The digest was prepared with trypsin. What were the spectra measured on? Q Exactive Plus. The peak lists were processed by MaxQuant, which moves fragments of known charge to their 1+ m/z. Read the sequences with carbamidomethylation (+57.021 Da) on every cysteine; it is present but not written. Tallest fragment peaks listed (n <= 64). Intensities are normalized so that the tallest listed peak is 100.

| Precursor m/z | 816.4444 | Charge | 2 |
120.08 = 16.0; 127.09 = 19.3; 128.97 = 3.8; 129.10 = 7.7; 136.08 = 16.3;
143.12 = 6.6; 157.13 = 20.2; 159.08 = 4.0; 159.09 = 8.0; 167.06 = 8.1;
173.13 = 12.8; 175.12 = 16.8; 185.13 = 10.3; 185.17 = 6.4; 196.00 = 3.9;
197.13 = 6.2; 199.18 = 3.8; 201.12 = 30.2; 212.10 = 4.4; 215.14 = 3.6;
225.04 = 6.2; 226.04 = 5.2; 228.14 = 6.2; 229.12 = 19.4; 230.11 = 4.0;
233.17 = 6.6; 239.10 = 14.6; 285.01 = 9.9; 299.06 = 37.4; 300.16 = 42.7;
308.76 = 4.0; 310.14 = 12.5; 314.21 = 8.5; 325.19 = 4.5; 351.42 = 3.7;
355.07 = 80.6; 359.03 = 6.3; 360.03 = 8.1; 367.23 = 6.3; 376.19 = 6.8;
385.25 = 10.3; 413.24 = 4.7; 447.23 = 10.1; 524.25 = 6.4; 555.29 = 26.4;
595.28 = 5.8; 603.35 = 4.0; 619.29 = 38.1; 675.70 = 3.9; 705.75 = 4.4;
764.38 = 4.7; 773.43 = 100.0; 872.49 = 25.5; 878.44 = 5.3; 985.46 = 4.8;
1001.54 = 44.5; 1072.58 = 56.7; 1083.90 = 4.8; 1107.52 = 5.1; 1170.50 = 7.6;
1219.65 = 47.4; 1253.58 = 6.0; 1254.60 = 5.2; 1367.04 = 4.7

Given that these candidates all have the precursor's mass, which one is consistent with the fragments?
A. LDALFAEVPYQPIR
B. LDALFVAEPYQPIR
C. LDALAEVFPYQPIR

LDALFAEVPYQPIR, choice A.

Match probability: 0.99
Annotation:
175.12	y1+
385.25	y3+
773.43	y6+
872.49	y7+
1001.54	y8+
1072.58	y9+
1219.65	y10+
229.12	b2+
300.16	b3+
413.24	b4+
201.12	a2+
157.13	int. AL-CO
185.13	int. AL
197.13	int. VP
447.23	int. DALF
120.08	F immonium
136.08	Y immonium